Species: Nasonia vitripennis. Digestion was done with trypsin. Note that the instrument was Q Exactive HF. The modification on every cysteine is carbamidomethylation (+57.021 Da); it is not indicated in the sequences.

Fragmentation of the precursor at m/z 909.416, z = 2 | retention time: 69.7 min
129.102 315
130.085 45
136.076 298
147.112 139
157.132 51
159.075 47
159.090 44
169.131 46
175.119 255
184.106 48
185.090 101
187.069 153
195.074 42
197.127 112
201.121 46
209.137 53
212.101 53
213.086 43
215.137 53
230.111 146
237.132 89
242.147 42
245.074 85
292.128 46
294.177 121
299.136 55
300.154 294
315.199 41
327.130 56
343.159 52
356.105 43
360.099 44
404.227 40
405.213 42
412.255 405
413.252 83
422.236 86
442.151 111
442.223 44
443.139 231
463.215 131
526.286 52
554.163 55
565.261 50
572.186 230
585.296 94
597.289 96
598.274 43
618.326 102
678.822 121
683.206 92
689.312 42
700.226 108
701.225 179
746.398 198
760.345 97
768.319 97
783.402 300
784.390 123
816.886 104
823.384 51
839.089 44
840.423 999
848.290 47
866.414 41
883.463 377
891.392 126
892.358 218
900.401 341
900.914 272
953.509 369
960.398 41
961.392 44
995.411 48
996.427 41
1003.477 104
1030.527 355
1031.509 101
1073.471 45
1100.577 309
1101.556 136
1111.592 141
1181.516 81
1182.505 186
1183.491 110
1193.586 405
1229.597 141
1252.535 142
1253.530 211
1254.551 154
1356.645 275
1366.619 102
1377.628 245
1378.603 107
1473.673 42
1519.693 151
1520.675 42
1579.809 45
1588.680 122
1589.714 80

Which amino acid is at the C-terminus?
Lysine (K)

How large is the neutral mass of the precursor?
1816.817 Da [(m/z − 1.00728) × 2].

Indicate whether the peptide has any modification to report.
The answer is no.

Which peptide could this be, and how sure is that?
{"QTDDEEFLGPTYQFK": "almost certain"}

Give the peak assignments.
  840.423 y7
  953.509 y8
  900.401 p-H2O(2+)
  129.102 y1-H2O
  1100.577 y9
  783.402 y6
  136.076 Y immonium
  900.914 p-NH3(2+)
  443.139 b4-NH3
  572.186 b5-NH3
  701.225 b6-NH3
  230.111 b2
  1229.597 y10
  147.112 y1
  1588.680 y13
  294.177 y2
  442.151 b4-H2O
  700.226 b6-H2O
  1378.603 b12-H2O
  585.296 y4
  422.236 y3
  327.130 b3-H2O
  212.101 b2-H2O
  823.384 y7-NH3
  848.290 b7-NH3
  130.085 y1-NH3
  961.392 b8-NH3
  360.099 int DDE
  213.086 b2-NH3
  1473.673 y12
  405.213 y3-NH3
  960.398 b8-H2O
  404.227 y3-H2O
Likely co-fragmented peptide: GELYYYFHQQLMAR/2 at m/z 909.93, with y1 175.119, b2 187.069, b3 300.154, b4 463.215, y10 1356.645, y11 1519.693